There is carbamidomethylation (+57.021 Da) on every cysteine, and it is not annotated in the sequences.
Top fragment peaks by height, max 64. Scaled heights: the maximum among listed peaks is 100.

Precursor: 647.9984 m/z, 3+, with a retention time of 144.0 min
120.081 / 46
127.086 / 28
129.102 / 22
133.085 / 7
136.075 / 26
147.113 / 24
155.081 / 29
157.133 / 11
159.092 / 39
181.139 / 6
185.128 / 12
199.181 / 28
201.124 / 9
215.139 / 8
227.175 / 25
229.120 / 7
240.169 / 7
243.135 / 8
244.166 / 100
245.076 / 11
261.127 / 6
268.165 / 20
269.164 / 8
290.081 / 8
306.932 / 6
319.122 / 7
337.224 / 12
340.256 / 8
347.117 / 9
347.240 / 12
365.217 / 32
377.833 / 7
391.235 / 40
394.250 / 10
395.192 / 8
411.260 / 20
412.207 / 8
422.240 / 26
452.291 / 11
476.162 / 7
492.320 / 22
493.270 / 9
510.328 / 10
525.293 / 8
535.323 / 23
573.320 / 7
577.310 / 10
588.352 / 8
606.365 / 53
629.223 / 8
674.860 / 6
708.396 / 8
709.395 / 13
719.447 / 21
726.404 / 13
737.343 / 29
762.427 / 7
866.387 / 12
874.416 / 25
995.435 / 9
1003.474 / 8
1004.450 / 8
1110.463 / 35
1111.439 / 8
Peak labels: 147.113: y1+, 244.166: y2+, 391.235: y3+, 577.310: y4+, 737.343: y5+, 866.387: y6+, 995.435: y7+, 1110.463: y8+, 155.081: b2+, 422.240: b5+, 535.323: b6+, 606.365: b7+, 719.447: b8+, 129.102: y1-H2O+, 588.352: b7-H2O+, 127.086: a2+, 157.133: LA-CO internal, 185.128: LA internal, 199.181: IL-CO internal, 201.124: LD-CO internal, 227.175: IL internal, 229.120: LD internal, 245.076: DE internal, 268.165: PGI internal, 290.081: EC internal, 319.122: CW-CO internal, 347.117: CW internal, 365.217: PPGI internal, 476.162: ECW internal, 120.081: F immonium, 159.092: W immonium
Leading candidate: GPPGILALLDEECWFPK
Estimated confidence: secure, 99%
Modifications: only the fixed ones | Elemental formula: C91H136N20O25S | Precursor error: +1.4 ppm | Matched intensity: 69% | Protein: Myosin-9 (MYH9, P35579) | Position in protein: 520-536 | Residues whose order the peaks leave open: G1-P2, P3-I5

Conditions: Species of origin: Homo sapiens. Dynamic SILAC proteomics measured protein degradation rates in quiescent human primary fibroblasts that were wild type, ATG5 knockout or ATG7 knockout. Cells were labeled with heavy arginine and lysine for 0 to 6 days to compare basal autophagic flux between genotypes. The sample: strain: HCA2-hTert; material: primary fibroblasts; genotype: ATG5 knockout; treatment: heavy SILAC labeling (13C6 Arg, 13C6 Lys); time: 6 days of labeling; medium: SILAC MEM with 15% dialyzed FBS; setting: confluent quiescent culture. Fragmentation type: HCD.